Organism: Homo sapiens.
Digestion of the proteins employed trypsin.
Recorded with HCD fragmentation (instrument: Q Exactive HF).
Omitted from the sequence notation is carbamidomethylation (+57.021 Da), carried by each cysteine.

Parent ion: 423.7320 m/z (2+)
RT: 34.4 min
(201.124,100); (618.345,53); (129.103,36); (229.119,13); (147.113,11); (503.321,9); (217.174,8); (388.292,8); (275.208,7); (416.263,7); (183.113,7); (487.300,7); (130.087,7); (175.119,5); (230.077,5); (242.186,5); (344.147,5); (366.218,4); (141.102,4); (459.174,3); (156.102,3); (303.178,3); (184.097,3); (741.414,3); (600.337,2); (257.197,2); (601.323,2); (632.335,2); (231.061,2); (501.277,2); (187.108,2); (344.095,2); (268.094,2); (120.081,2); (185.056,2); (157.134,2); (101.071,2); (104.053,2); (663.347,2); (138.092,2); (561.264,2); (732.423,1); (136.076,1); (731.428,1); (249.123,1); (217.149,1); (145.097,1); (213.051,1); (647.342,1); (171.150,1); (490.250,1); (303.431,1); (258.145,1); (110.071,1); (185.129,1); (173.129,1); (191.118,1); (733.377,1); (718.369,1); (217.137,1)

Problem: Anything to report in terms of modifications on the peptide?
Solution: The answer is no.

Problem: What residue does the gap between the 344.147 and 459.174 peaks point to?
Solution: Here the gap is 115.027, a match for aspartate (D) with its residue mass of 115.027.

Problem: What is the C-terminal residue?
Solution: Lysine, written K.

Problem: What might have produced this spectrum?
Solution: DLDDLKK (secure)

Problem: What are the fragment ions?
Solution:
mz,ion
201.12,a2
618.35,y5
129.10,y1-H2O
229.12,b2
147.11,y1
503.32,y4
388.29,y3
275.21,y2
130.09,y1-NH3
242.19,LK internal
344.15,b3
366.22,y6++
459.17,b4
600.34,y5-H2O
257.20,y2-H2O
601.32,y5-NH3
231.06,DD internal
731.43,y6

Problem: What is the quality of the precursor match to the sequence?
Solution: The expected m/z is 423.7320, making the error 0.0 ppm.